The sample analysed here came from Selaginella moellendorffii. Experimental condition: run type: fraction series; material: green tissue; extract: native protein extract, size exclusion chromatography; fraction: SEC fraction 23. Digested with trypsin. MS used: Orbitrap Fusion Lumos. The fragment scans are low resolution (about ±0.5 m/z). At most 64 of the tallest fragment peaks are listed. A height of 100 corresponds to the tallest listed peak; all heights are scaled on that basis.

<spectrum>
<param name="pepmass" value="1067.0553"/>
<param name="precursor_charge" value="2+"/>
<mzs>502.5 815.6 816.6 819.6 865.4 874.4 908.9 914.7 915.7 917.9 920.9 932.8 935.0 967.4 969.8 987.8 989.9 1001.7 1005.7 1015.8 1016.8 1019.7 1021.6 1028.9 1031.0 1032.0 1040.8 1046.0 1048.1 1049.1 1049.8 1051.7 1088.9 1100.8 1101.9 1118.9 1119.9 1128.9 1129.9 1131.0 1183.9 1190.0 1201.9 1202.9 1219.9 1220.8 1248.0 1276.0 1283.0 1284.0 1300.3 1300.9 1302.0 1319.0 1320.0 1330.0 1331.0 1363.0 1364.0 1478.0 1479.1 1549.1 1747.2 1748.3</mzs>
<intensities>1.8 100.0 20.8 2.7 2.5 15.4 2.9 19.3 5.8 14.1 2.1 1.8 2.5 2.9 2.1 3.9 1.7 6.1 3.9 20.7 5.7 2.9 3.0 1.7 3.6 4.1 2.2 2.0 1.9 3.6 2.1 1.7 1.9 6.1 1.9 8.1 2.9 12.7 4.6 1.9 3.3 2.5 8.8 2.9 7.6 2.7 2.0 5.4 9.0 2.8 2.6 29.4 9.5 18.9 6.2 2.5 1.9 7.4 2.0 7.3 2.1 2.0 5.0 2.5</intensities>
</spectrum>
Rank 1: SLVSPTADSFLTVPTDVVER
Match probability: 99%
Formula: C94H153N23O33
Calculated mass: 2132.1001 Da
Share of listed intensity explained: 80%
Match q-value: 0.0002
Stretches of unproven order: S1-L2, P5-A7, P14-R20
Peak identities:
815.6 → y7
816.6 → y7 13C
874.4 → y16++
914.7 → y8
915.7 → y8 13C
917.9 → y17++
967.4 → y18++
987.8 → b10-H2O
1005.7 → b10
1015.8 → y9
1016.8 → y9 13C
1100.8 → b11-H2O
1101.9 → b11-H2O 13C
1118.9 → b11
1119.9 → b11 13C
1128.9 → y10
1129.9 → y10 13C
1201.9 → b12-H2O
1219.9 → b12
1220.8 → b12 13C
1276.0 → y11
1300.9 → b13-H2O
1302.0 → b13-H2O 13C
1319.0 → b13
1320.0 → b13 13C
1363.0 → y12
1364.0 → y12 13C
1478.0 → y13
1479.1 → y13 13C
1747.2 → y16
1748.3 → y16 13C